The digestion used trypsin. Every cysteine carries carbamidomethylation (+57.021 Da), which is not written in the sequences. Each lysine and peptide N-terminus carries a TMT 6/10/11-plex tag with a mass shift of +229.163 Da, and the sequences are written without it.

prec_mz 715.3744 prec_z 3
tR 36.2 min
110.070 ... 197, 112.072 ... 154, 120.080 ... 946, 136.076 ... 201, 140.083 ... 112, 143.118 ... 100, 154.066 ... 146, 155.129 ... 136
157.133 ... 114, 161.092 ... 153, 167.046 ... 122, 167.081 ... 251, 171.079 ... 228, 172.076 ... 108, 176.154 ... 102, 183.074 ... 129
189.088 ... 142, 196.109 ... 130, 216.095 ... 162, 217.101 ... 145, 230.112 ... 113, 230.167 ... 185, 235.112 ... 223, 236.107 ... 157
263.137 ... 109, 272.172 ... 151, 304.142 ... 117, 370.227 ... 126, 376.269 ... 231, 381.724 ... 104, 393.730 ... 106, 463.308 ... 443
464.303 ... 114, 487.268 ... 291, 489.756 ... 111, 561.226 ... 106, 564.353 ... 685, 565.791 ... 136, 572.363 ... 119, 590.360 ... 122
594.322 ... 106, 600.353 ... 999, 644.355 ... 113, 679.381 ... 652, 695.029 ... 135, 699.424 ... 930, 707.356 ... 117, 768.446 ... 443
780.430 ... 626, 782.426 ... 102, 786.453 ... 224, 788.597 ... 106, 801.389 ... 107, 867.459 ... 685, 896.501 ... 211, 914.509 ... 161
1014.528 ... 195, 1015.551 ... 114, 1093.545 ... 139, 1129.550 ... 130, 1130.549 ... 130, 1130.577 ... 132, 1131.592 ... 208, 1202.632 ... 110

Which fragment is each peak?
y(1) +K at 376.269; y(2) +S at 463.308; y(3) +T at 564.353; y(4) +D at 679.381; y(5) +T at 780.430; y(6) +S at 867.459; y(7) +F at 1014.528; y(8) +D at 1129.550; b(3) +ADA at 487.268; b(4) +I at 600.353; b(5) +V at 699.424; b(6) +S at 786.453; b(7) +Q at 914.509; b(8) +T at 1015.551; b(9) +D at 1130.577; b(6)-18 at 768.446; b(7)-18 at 896.501; internal-ST-28 at 161.092; internal-ST at 189.088; internal-SQ at 216.095; internal-QT at 230.112; immonium F at 120.080; intact tag at 230.167; y(8) iso1 at 1130.549

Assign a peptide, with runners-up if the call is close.
ADAIVSQTDFSTDTSK
Confidence in the match: confident, 99%
Not ruled out: none

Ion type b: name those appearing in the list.
b3, b4, b5, b6, b7, b8 and b9.

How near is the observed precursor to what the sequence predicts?
With a calculated m/z of 715.3756, the error comes to -1.7 ppm.

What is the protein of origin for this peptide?
PKD/REJ-like domain-containing protein (HaLaN_19247, A0A699ZLC1, Haematococcus lacustris), residues 132 to 147.

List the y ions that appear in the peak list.
y1, y2, y3, y4, y5, y6, y7 and y8.